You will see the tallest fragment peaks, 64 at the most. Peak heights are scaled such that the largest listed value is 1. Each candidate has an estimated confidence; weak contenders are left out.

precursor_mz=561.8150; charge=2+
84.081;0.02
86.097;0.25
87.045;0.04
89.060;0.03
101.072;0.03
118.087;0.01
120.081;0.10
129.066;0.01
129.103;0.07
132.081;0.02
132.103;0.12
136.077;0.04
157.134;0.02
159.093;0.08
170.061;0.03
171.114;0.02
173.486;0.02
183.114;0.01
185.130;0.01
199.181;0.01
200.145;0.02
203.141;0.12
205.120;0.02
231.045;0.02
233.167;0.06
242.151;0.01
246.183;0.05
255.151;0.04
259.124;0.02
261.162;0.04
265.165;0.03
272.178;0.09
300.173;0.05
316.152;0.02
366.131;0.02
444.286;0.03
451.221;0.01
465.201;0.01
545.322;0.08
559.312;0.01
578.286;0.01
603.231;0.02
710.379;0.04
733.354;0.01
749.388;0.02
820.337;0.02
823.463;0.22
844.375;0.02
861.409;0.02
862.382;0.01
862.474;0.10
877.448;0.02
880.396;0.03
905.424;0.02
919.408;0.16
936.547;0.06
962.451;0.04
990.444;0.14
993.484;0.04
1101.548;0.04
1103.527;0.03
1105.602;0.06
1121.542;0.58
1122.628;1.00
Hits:
#1 WLLSDYVKV, 0.99
Modified residues: none
Mass error: +3.0 ppm
Share of listed intensity explained: 45%
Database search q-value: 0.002
Protein match: Cleavage and polyadenylation specificity factor subunit 3 (CPSF3, Q9UKF6)
Position in protein: 105-113
Order not shown by the fragments: S4-V7
Annotated peaks: y1 (118.09) | y2 (246.18) | y6 (710.38) | y7 (823.46) | y8 (936.55) | b2 (300.17) | b7 (877.45) | a2 (272.18) | parent (1122.63) | internal LSD (316.15) | internal SDY (366.13) | internal SDYV (465.20) | imm. K-NH3 (84.08) | imm. L/I (86.10) | imm. Y (136.08) | imm. W (159.09)

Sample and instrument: The origin of the sample is Homo sapiens. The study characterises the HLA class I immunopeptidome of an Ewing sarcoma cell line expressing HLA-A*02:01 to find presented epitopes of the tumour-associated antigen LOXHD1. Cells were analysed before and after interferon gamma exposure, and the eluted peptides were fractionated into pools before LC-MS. The sample: run type: fraction series; strain: SK-N-MC expressing HLA-A*02:01; material: cells; health: Ewing sarcoma; treatment: untreated; extract: HLA class I peptides (bb7.2 immunoprecipitation); fraction: 8. The peptides under study were measured in the absence of a protease digestion step. Recorded on Orbitrap Fusion.